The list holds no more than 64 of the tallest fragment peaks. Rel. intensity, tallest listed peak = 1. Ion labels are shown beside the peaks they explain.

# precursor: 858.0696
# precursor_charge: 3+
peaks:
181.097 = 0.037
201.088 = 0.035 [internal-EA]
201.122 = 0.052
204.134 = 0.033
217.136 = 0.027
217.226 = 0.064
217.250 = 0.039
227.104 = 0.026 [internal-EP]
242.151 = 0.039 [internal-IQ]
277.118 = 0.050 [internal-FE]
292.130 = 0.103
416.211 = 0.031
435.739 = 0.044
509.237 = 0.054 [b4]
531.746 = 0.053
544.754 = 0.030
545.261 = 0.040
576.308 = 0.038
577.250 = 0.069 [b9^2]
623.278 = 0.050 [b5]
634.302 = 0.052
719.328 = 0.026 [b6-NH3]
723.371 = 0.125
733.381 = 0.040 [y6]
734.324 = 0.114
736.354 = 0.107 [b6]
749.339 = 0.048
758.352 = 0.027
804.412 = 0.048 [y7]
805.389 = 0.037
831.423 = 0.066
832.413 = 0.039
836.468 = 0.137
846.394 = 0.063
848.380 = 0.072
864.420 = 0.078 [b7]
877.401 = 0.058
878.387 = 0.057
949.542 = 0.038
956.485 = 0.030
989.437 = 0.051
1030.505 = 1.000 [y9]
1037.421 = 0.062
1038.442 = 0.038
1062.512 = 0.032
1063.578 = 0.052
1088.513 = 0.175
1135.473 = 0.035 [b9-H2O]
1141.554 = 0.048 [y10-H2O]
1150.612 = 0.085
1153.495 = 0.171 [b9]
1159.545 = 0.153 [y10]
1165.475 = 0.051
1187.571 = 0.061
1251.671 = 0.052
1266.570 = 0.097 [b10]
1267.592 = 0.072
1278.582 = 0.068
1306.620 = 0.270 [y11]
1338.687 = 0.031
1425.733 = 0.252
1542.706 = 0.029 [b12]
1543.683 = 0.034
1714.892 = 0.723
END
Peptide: EEHLNIQC[Carbamidomethyl]EIFEPEAAEEEKK, very high
PTMs: carbamidomethylation on C8
Elemental formula: C110H170N28O41S
Theoretical neutral mass: 2571.1799 Da
Intensity explained: 42%
Backbone bonds with an ion: 10 of 20
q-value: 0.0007
Protein match: Fetuin B (fetub, E7FE90)
Protein positions: 246-266
Measured neutral mass: 2571.187 Da
Order not fixed by the main ion series: E1-L4, C8-E9, P13-E14, A16-K21

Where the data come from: The sample under study is from Danio rerio. Sample conditions: material: regenerating mandible tissue. Proteins were proteolysed with trypsin. Instrument = Q Exactive HF. Fragment peaks have been charge-reduced to 1+ wherever their charge could be determined.